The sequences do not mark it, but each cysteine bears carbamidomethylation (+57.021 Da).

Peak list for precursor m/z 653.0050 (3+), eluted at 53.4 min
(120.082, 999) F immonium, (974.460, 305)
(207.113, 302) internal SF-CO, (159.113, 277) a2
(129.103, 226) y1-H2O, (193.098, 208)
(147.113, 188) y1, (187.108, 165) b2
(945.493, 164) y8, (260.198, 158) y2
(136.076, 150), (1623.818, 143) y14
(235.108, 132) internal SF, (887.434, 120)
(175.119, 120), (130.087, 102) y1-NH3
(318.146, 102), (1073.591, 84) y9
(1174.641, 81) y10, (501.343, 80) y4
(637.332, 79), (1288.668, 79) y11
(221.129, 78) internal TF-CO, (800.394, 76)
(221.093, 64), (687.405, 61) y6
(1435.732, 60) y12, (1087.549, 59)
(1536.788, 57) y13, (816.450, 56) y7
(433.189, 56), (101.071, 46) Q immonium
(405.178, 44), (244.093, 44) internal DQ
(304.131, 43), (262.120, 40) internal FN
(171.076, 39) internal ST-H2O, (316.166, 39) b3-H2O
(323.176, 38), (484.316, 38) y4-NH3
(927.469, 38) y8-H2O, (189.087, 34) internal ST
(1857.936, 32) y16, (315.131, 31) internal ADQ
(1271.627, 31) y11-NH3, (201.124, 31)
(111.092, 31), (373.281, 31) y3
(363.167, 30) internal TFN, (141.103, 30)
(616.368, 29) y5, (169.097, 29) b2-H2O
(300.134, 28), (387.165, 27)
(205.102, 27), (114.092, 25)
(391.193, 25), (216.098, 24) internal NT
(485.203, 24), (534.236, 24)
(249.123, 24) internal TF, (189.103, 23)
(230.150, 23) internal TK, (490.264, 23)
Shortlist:
  VSFSTFNTKEEADQLLK | firm, 99%
PTMs: none | Chemical formula: C87H137N21O30 | Calculated monoisotopic mass: 1955.9840 Da | Mass error: +4.7 ppm | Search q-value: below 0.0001 | Residues whose order the peaks leave open: none

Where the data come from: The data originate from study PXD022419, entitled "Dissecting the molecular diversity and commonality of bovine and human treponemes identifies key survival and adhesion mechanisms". Digestion: trypsin. Source instrument: Q Exactive.